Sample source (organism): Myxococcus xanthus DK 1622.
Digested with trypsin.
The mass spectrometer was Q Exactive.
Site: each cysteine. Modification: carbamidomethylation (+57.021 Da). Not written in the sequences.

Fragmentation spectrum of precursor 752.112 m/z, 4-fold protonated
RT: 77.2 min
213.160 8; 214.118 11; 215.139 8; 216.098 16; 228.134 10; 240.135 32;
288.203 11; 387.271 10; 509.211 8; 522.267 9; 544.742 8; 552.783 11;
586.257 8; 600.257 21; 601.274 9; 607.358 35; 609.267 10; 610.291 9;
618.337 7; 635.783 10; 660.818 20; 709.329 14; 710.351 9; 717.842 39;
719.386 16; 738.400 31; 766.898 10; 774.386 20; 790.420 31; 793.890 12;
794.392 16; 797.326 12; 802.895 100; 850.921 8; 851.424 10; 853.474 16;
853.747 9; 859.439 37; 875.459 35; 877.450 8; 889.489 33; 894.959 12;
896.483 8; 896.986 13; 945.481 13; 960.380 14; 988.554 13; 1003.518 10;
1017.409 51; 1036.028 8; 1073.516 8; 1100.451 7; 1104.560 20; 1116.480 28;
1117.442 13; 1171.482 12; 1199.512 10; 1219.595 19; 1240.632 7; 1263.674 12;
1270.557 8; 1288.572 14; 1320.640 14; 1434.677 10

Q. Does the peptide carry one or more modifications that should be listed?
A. No modification to report.

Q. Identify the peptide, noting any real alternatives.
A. GDVLHCDYGVTALGLNTDTQHMGYVLR [secure]

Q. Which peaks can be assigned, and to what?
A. y2 = 288.20, y3 = 387.27, y5 = 607.36, y6 = 738.40, y7 = 875.46, y8 = 1003.52, y9 = 1104.56, y9^2 = 552.78, y10 = 1219.60, y10^2 = 610.29, y11 = 1320.64, y11^2 = 660.82, y12 = 1434.68, y12^2 = 717.84, y13^2 = 774.39, y14^2 = 802.90, y15^2 = 859.44, y16^2 = 894.96, y17^2 = 945.48, b5 = 522.27, b7 = 797.33, b8 = 960.38, b9 = 1017.41, b9^2 = 509.21, b10 = 1116.48, b11^2 = 609.27, b12 = 1288.57, y12-NH3^2 = 709.33, y14-H2O^2 = 793.89, y14-NH3^2 = 794.39, y15-NH3^2 = 850.92, b11-H2O = 1199.51, b11-H2O^2 = 600.26, b12-H2O = 1270.56, b12-H2O^2 = 635.78, internal-VL = 213.16, internal-NT = 216.10, internal-LN = 228.13, y15-NH3^2 13C = 851.42